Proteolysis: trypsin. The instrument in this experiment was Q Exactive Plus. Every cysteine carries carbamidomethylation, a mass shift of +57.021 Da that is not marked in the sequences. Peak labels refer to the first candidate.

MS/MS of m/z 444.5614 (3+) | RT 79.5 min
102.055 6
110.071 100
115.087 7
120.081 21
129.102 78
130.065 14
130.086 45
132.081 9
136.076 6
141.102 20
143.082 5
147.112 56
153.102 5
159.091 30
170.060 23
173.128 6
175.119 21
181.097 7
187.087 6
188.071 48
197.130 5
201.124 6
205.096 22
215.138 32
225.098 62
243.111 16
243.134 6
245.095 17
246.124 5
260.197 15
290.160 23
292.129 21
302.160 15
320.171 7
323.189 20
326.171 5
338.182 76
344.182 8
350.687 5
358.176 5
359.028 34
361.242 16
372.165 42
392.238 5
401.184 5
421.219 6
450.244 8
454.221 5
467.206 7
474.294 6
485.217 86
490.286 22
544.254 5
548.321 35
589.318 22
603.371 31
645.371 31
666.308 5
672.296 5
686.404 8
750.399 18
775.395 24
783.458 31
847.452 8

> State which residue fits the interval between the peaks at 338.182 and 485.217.
The gap amounts to 147.035; the matching residue is methionine (M) with oxidation at residue mass 147.035.

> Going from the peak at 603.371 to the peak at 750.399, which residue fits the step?
The difference is 147.028, which corresponds to methionine (M) with oxidation, residue mass 147.035.

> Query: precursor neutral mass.
Neutral mass: 1330.662 Da; formula: (m/z − 1.00728) × 3.

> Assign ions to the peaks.
  147.112 y1
  260.197 y2
  361.242 y3
  490.286 y4
  603.371 y5
  750.399 y6
  847.452 y7
  225.098 b2
  338.182 b3
  485.217 b4
  243.111 b4^2
  129.102 y1-18
  130.086 y1-17
  686.404 y6-64
  783.458 y7-64
  320.171 b3-18
  421.219 b4-64
  467.206 b4-18
  173.128 SL-28 internal
  197.130 TL-18 internal
  201.124 SL internal
  215.138 TL internal
  243.134 LE internal
  245.095 M[+15.9949]P internal
  326.171 LET-18 internal
  344.182 LET internal
  358.176 LM[+15.9949]P internal
  102.055 immonium E
  110.071 immonium H

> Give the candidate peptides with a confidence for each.
* HSLM[+15.9949]PM[+15.9949]LETLK - very strong

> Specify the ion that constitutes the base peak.
m/z 110.071 is identified as immonium H, representing the immonium ion of histidine.

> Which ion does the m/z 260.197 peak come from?
m/z 260.197 is assigned as y2, that is, the last 2 residues (LK), charge 1+.